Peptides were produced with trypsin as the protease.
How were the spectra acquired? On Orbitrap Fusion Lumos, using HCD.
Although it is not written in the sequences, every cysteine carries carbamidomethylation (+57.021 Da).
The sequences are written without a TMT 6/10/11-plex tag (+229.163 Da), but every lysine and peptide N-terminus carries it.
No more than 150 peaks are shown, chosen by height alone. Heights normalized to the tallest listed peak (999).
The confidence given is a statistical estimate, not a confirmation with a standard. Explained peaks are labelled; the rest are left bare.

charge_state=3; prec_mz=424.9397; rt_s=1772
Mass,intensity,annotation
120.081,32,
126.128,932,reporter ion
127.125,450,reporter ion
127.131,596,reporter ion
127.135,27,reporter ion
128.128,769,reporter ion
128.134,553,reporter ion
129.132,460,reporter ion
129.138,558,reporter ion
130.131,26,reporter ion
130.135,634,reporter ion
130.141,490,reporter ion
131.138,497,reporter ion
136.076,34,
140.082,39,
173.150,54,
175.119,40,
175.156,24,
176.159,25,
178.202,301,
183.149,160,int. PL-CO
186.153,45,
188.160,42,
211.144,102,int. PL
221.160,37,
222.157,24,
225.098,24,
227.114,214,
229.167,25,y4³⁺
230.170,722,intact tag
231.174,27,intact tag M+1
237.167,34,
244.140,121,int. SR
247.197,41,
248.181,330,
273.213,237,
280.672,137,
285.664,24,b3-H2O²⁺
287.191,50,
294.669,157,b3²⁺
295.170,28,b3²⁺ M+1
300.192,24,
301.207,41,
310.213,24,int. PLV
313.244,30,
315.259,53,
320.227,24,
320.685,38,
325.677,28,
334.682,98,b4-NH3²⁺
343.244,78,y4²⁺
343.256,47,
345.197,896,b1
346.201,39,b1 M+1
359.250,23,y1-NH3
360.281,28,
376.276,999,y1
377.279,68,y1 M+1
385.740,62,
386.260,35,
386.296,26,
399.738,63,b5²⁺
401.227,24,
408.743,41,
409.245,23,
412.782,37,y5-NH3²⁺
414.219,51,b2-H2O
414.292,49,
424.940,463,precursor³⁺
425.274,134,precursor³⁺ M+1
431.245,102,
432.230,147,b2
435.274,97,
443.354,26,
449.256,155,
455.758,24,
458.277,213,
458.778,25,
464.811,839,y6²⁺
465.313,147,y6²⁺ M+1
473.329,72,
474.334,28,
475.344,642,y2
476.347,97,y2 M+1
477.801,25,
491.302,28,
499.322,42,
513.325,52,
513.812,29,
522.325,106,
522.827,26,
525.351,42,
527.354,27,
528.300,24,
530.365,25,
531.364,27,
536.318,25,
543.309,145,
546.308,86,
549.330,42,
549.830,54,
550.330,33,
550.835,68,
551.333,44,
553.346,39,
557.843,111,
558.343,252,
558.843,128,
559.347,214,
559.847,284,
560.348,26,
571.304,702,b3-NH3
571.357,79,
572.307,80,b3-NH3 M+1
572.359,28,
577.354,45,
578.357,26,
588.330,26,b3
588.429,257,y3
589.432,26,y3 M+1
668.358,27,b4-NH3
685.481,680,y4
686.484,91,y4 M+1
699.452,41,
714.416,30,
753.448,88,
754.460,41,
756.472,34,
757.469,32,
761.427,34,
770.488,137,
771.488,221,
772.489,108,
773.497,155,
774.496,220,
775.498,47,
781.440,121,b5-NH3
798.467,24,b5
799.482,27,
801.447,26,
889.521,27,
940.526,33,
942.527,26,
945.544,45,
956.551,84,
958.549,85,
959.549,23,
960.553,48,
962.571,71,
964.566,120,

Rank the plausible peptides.
N[+0.9840]SRPLVK (99%)